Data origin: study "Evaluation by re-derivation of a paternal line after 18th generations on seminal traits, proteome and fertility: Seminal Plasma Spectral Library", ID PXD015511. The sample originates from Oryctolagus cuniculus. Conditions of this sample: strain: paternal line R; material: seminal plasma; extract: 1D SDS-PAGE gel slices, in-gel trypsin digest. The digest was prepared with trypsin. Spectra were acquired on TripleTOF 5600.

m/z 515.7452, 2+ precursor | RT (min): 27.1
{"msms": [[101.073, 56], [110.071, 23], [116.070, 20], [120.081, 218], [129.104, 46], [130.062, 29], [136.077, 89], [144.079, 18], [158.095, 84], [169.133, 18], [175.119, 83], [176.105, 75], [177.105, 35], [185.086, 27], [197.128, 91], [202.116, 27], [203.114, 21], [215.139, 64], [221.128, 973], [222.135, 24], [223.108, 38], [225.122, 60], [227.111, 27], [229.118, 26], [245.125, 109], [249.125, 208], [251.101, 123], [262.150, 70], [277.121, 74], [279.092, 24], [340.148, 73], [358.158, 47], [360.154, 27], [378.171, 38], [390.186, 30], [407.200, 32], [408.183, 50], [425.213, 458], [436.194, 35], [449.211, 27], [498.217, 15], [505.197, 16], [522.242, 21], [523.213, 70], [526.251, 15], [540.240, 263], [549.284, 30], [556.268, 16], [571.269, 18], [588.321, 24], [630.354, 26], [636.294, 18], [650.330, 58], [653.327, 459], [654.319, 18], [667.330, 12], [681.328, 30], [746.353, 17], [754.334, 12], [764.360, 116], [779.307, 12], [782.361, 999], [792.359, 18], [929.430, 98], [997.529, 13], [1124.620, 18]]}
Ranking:
#1 TFEIDYSR (confident)
Modified residues: none | Molecular formula: C46H67N11O16 | Calculated mass: 1029.4767 Da | Precursor mass error: -0.9 ppm | Share of listed intensity explained: 79% | Source protein: Beta-galactosidase (GLB1, G1SPR5) | Location: 155-162 | Precursor neutral mass: 1029.476 Da | Residues the ladder does not order: none
Peak identities:
120.08,immonium F
136.08,immonium Y
158.10,y1-NH3
175.12,y1
221.13,a2
223.11,int YS-CO
229.12,int ID
245.13,y2-NH3
249.13,b2
251.10,int YS
262.15,y2
340.15,int EID-H2O
358.16,int EID
360.15,b3-H2O
378.17,b3
407.20,y3-H2O
408.18,y3-NH3
425.21,y3
523.21,y4-NH3
540.24,y4
636.29,y5-NH3
653.33,y5
764.36,y6-H2O
782.36,y6
929.43,y7